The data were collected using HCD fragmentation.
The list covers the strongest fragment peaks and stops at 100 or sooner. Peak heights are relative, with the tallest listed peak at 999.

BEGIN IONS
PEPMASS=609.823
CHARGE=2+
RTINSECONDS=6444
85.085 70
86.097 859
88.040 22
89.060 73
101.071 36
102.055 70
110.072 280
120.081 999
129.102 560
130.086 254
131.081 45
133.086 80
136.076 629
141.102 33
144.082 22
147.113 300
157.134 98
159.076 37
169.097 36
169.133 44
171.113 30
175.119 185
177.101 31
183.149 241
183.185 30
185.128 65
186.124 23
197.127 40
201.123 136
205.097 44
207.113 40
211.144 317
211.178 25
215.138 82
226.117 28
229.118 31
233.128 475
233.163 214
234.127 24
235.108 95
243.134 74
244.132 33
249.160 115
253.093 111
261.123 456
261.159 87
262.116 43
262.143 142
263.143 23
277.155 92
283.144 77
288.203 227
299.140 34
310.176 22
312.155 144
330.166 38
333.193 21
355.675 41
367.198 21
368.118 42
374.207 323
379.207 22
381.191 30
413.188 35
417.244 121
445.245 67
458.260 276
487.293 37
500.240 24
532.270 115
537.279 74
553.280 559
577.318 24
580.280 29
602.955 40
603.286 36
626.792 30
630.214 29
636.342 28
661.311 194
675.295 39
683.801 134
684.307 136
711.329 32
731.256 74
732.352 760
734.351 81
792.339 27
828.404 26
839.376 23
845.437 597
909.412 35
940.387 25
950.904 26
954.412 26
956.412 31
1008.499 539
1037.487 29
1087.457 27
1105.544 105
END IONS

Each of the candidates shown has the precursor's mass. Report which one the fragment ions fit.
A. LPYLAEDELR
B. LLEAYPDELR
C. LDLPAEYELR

Pick A, LPYLAEDELR.

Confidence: 99%
Ions assigned: 175.119 y1; 288.203 y2; 417.244 y3; 532.270 y4; 661.311 y5; 732.352 y6; 845.437 y7; 1008.499 y8; 1105.544 y9; 553.280 y9++; 211.144 b2; 374.207 b3; 487.293 b4; 828.404 y7-NH3; 183.149 a2; 157.134 internal-LA-CO; 185.128 internal-LA; 215.138 internal-EL-CO; 233.128 internal-PY-CO; 243.134 internal-EL; 249.160 internal-YL-CO; 261.123 internal-PY; 277.155 internal-YL; 445.245 internal-PYLA; 86.097 immonium L/I; 88.040 immonium D; 102.055 immonium E; 136.076 immonium Y